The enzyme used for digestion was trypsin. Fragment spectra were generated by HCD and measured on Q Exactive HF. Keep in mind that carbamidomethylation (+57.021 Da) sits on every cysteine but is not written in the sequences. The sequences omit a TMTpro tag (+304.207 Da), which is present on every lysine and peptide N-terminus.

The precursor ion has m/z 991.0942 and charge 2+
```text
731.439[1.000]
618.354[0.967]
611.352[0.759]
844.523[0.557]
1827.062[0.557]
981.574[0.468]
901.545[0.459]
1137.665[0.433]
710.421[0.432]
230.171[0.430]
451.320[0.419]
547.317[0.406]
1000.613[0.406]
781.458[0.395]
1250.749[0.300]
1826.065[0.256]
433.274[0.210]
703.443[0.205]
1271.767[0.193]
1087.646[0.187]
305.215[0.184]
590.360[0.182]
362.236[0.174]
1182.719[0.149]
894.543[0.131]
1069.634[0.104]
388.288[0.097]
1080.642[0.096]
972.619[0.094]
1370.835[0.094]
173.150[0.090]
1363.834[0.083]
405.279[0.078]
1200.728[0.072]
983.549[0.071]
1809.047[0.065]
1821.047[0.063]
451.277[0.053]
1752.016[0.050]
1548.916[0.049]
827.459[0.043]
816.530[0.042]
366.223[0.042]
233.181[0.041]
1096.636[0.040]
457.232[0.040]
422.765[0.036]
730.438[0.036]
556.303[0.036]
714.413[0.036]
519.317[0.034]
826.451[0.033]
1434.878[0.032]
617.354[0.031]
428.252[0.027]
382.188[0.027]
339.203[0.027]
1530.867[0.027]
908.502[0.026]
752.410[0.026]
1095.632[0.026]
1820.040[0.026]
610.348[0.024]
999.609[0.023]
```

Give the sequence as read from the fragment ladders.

The precursor m/z of 991.0942 at charge 2+ translates to a neutral mass of 1980.174 Da.

Beginning at water plus a proton (19.018), read the y ions from the C-terminus:
y1 451.320: +432.302 = K(+304.21)
y2 611.352: +160.032 = C(+57.02)
y3 710.421: +99.069 = V
y4 781.458: +71.037 = A
y5 894.543: +113.085 = L/I
y6 981.574: +87.031 = S
y7 1080.642: +99.068 = V
y8 1137.665: +57.023 = G
y9 1250.749: +113.084 = L/I
y10 1363.834: +113.085 = L/I
y11 1434.878: +71.044 = A
y12 1548.916: +114.038 = N
Remainder from the last y ion to MH+: 432.27 = a mass that would fit Q, or A + G, after taking off the terminal +304.21

With a proton (1.007) as the starting point, the b ladder from the N-terminus reads:
b1 362.236: +361.229 = G with the terminal +304.21
b2 433.274: +71.038 = A
b3 547.317: +114.043 = N
b4 618.354: +71.037 = A
b5 731.439: +113.085 = L/I
b6 844.523: +113.084 = L/I
b7 901.545: +57.022 = G
b8 1000.613: +99.068 = V
b9 1087.646: +87.033 = S
b10 1200.728: +113.082 = L/I
b11 1271.767: +71.039 = A
b12 1370.835: +99.068 = V
b13 1530.867: +160.032 = C(+57.02)
From the last b ion to the whole peptide (MH+, less water): 432.30 = K(+304.21)

For the matched peptide, GANAILGVSLAVCK, the calculated mass is 1980.169 Da. Telling L from I takes more than these masses.

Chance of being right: 99%
Fragment matches: 305.22 -> intact tag; 362.24 -> b1; 405.28 -> a2; 433.27 -> b2; 451.32 -> y1; 519.32 -> a3; 547.32 -> b3; 590.36 -> a4; 611.35 -> y2; 618.35 -> b4; 703.44 -> a5; 710.42 -> y3; 714.41 -> b5-NH3; 731.44 -> b5; 781.46 -> y4; 816.53 -> a6; 844.52 -> b6; 894.54 -> y5; 901.55 -> b7; 972.62 -> a8; 981.57 -> y6; 1000.61 -> b8; 1069.63 -> b9-H2O; 1080.64 -> y7; 1087.65 -> b9; 1137.67 -> y8; 1182.72 -> b10-H2O; 1200.73 -> b10; 1250.75 -> y9; 1271.77 -> b11; 1363.83 -> y10; 1370.84 -> b12; 1434.88 -> y11; 1530.87 -> b13; 1548.92 -> y12